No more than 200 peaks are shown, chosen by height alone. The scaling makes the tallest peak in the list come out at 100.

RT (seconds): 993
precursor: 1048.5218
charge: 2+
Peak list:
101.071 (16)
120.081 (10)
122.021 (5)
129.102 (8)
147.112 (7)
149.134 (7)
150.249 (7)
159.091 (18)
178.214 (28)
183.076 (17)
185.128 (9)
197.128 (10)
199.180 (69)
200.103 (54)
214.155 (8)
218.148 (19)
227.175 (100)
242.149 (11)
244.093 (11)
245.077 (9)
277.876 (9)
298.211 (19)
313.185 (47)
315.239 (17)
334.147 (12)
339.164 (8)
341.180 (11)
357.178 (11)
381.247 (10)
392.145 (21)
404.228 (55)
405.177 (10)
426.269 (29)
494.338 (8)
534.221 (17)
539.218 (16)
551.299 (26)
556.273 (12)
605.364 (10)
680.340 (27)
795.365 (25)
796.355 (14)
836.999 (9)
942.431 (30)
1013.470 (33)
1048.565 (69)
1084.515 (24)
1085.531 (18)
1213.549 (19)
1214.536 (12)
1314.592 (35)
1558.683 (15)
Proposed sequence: LLAQLNETEAAFDEFWAK [confident, 99%]
Formula: C97H142N22O30
Matched intensity: 70%
Precursor neutral mass: 2095.029 Da
Peaks accounted for:
| m/z | ion |
|---|---|
| 101.071 | Q immonium |
| 120.081 | F immonium |
| 129.102 | y1-H2O |
| 147.112 | y1 |
| 159.091 | W immonium |
| 185.128 | internal LA |
| 199.180 | a2 |
| 200.103 | internal AQ |
| 214.155 | internal QL-CO |
| 218.148 | y2 |
| 227.175 | b2 |
| 242.149 | internal QL |
| 244.093 | internal NE |
| 245.077 | internal DE |
| 298.211 | b3 |
| 313.185 | internal LAQ |
| 339.164 | internal LNE-H2O |
| 357.178 | internal LNE |
| 392.145 | internal FDE |
| 404.228 | y3 |
| 405.177 | internal AAFD |
| 426.269 | b4 |
| 551.299 | y4 |
| 680.340 | y5 |
| 795.365 | y6 |
| 942.431 | y7 |
| 1013.470 | y8 |
| 1084.515 | y9 |
| 1213.549 | y10 |
| 1314.592 | y11 |

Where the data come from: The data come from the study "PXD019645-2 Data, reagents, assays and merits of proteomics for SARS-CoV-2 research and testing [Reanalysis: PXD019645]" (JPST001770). Digestion was done with trypsin. The instrument in this experiment was Orbitrap Fusion Lumos.